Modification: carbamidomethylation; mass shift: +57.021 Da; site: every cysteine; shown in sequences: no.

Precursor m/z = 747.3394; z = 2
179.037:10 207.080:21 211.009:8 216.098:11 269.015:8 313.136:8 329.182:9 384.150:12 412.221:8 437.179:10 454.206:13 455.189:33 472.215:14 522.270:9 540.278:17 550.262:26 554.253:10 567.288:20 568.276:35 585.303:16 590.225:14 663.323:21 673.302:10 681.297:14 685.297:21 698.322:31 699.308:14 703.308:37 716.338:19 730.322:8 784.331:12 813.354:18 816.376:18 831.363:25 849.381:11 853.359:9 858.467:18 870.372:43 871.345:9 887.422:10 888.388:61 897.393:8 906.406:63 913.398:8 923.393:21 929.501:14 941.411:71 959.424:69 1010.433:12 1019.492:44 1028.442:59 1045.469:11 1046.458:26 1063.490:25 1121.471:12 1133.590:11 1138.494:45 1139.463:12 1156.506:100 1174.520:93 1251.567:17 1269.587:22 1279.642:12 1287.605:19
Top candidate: GTAGNALMDGASQLMG - 99%
Molecular formula: C59H100N18O23S2 | Mass error: -0.5 ppm | Intensity explained: 59% | Bonds covered: 9 of 15 | Source protein: Fibrinogen beta chain (FGB, P02675) | Residues: 377-392 | Species: Homo sapiens | Measured neutral mass: 1492.664 Da | Specificity: one end was not made by the enzyme
Fragment ions: y2 (207.08), y7 (663.32), b6 (472.22), b7 (585.30), b8 (716.34), b9 (831.36), b10 (888.39), b11 (959.42), b12 (1046.46), b13 (1174.52), b14 (1287.61), b5-NH3 (384.15), b6-H2O (454.21), b6-NH3 (455.19), b7-H2O (567.29), b7-NH3 (568.28), b8-H2O (698.32), b8-NH3 (699.31), b9-H2O (813.35), b10-H2O (870.37), b11-H2O (941.41), b12-H2O (1028.44), b13-H2O (1156.51), b14-H2O (1269.59), internal SQ (216.10), internal SQL (329.18)

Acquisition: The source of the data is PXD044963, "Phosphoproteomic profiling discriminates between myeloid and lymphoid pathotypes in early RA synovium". The analysed material came from Homo sapiens. The sample: material: synovial tissue biopsy; clinical group: rheumatoid arthritis, lymphoid pathotype; treatment: none (treatment-naive); extract: total proteome. The proteins had been digested by trypsin. Spectra were acquired on Q Exactive.